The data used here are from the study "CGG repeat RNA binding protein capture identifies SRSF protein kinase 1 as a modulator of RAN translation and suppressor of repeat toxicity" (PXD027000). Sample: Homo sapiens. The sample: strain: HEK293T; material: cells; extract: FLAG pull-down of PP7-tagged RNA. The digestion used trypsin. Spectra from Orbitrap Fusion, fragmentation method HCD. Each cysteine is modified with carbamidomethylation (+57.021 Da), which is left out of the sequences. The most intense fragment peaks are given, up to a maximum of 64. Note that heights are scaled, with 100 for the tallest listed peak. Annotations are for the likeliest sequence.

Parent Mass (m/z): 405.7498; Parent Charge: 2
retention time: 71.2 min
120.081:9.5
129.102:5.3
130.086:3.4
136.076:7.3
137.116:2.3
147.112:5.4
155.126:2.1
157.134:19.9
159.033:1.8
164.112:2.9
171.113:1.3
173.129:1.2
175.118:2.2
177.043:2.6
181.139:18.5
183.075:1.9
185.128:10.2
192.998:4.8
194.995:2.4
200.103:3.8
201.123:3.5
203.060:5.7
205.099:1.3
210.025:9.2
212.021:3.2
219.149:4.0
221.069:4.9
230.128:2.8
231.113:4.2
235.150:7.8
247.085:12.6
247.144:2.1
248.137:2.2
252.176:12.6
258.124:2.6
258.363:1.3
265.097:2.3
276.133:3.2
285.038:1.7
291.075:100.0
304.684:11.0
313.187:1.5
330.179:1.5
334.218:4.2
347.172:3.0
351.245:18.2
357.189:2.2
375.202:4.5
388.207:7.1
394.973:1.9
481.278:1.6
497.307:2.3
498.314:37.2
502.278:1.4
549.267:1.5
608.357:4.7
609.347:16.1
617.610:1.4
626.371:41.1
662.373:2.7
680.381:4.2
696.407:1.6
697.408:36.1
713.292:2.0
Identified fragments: 181.139 (y1), 252.176 (y2), 351.245 (y3), 498.314 (y4), 626.371 (y5), 697.408 (y6), 185.128 (b2), 313.187 (b3), 164.112 (y1-NH3), 235.150 (y2-NH3), 334.218 (y3-NH3), 609.347 (y5-NH3), 680.381 (y6-NH3), 157.134 (a2), 171.113 (int(VA)), 200.103 (int(AQ)), 219.149 (int(FV-CO)), 247.144 (int(FV)), 248.137 (int(QF-CO)), 276.133 (int(QF)), 347.172 (int(AQF)), 375.202 (int(QFV)), 120.081 (imm(F))
Proposed peptides:
1. LAQFVAR(+6) | high
Matched intensity: 52%
Backbone bonds with an ion: 6 of 6
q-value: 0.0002
Protein match: Calcium homeostasis endoplasmic reticulum protein (CHERP, Q8IWX8)
Protein's organism: Homo sapiens
Measured neutral mass: 809.485 Da